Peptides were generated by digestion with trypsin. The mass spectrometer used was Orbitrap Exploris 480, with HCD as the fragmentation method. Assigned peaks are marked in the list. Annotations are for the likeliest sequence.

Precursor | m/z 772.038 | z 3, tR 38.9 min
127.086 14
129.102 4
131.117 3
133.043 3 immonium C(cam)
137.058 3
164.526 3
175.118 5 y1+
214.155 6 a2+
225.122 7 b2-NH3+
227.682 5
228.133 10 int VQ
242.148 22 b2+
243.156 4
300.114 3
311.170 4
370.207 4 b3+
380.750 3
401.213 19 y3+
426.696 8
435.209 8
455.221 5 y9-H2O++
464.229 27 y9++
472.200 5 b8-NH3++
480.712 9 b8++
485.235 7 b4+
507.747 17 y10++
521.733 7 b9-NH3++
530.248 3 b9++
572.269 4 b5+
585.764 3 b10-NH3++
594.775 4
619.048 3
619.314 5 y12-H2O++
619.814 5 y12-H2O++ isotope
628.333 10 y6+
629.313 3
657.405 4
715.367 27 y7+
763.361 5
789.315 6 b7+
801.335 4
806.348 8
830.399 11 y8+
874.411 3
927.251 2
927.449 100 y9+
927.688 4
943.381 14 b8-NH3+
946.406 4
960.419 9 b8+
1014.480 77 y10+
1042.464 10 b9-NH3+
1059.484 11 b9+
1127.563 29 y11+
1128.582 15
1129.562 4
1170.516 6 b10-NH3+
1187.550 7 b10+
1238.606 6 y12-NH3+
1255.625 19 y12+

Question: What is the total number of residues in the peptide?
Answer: 21 residues.

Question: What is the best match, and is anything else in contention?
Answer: IQQDSGC(cam)K(carb)VQISPDSGGLPER, probability 90%

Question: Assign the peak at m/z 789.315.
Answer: m/z: 789.315 | Ion: b7+ | Description: the first 7 residues (IQQDSGC), charge 1+

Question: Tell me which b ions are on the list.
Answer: b2, b3, b4, b5, b7, b8, b9 and b10.

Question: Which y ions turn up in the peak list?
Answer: y1, y3, y6, y7, y8, y9, y10, y11 and y12.